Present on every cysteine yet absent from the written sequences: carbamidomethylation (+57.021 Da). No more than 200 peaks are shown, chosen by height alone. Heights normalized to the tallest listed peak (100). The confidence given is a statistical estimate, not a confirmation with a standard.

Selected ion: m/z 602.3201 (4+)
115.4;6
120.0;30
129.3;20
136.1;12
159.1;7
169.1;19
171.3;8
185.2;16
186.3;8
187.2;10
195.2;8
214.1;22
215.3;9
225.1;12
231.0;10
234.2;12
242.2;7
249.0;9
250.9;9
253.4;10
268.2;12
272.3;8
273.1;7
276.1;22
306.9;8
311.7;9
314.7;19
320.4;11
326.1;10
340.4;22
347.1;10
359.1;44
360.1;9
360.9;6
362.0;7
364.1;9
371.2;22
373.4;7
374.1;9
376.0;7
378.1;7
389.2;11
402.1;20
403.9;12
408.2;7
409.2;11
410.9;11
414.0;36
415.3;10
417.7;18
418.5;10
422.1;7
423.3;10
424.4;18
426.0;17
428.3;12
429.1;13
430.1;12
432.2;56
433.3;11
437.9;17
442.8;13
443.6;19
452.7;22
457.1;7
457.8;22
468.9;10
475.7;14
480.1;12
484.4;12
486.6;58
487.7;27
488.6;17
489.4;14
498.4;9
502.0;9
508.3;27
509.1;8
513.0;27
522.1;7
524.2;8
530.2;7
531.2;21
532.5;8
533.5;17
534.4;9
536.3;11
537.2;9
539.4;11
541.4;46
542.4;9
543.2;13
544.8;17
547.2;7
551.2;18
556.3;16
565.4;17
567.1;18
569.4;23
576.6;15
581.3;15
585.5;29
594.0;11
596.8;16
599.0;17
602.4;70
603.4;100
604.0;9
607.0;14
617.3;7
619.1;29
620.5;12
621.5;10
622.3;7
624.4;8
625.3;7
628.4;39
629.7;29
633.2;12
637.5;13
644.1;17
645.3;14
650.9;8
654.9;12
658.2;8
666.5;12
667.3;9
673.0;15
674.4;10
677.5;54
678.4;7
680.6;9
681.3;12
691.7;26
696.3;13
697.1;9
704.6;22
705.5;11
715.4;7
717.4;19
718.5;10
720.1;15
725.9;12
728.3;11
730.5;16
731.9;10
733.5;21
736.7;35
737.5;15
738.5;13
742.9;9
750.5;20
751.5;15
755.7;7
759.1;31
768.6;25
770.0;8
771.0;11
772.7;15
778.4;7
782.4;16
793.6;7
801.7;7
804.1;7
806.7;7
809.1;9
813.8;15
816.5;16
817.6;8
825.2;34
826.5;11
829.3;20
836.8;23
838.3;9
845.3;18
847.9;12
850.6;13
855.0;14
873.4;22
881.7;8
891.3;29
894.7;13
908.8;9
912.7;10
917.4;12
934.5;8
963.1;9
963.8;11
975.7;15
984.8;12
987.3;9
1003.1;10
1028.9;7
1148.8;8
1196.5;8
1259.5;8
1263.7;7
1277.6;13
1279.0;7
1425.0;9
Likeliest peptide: SHDPAIELAETLKELMPVPTSK (confidence 0.99)
Chemical formula: C106H176N26O35S
Matched intensity: 11%
Residues whose order the peaks leave open: S1-H2, D3-A5, I6-E7, E10-L12, K13-M16, S21-K22
Marked peaks: 234.2: y2 +SK | 432.2: y4 +PT | 531.2: y5 +V | 628.4: y6 +P | 772.7: y14++ | 829.3: y15++ +L | 225.1: b2 +SH | 508.3: b5 +DPA | 750.5: b7 +IE | 934.5: b9 +LA | 1277.6: b12 +ETL | 691.7: b19+++ | 759.1: b14-H2O++ or y7 | 433.3: y4 iso1 | 509.1: b5 iso1

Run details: Organism of origin: Methylorubrum extorquens PA1. Conditions of this sample: strain: PA1; material: bacterial cells; setting: in planta (Arabidopsis thaliana phyllosphere). Proteins were proteolysed with trypsin. Instrument used: Orbitrap Fusion. Fragmentation used: HCD. Fragment m/z values are accurate only to about 0.5.